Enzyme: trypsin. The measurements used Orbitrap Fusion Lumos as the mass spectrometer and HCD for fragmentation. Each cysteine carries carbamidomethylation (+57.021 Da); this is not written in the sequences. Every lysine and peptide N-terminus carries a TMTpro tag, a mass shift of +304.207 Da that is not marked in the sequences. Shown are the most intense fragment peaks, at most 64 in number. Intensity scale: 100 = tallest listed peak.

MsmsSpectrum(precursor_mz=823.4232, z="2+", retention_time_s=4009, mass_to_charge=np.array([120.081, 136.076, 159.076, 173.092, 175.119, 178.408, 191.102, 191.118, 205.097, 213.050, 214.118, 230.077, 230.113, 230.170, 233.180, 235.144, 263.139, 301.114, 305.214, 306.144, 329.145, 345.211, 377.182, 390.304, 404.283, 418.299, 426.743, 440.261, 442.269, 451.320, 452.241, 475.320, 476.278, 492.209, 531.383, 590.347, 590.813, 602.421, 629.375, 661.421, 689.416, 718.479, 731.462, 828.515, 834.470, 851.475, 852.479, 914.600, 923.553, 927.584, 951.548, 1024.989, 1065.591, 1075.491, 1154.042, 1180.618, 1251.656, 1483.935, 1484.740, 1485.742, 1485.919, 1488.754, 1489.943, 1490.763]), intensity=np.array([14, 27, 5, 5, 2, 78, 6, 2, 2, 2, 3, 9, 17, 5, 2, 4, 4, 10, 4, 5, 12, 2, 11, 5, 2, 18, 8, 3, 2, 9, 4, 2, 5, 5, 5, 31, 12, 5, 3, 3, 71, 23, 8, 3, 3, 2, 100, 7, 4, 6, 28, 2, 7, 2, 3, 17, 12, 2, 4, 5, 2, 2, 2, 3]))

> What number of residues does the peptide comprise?
Number of residues: 13.

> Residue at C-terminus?
Alanine, written A.

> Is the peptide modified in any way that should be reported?
Nope.

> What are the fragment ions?
191.102 y2, 418.299 b1, 475.320 b2, 590.347 b3, 689.416 b4, 852.479 b5, 951.548 b6, 1065.591 b7, 1180.618 b8, 1251.656 b9, 173.092 y2-H2O, 230.113 y3-H2O, 377.182 y4-H2O, 834.470 b5-H2O, 390.304 a1, 661.421 a4, 923.553 a6, 159.076 internal GT, 205.097 internal FG, 214.118 internal VN, 230.077 internal ND, 235.144 internal VY-CO, 263.139 internal VY, 301.114 internal NDA, 306.144 internal FGT, 329.145 internal VND, 492.209 internal YVND, 120.081 imm(F), 136.076 imm(Y), 305.214 cleaved tag

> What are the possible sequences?
LGDVYVNDAFGTA
Conf.: 99%
Other possibilities: n/a

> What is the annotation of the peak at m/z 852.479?
Ion: b5. m/z: 852.479. Corresponds to the first 5 residues (LGDVY), charge 1+.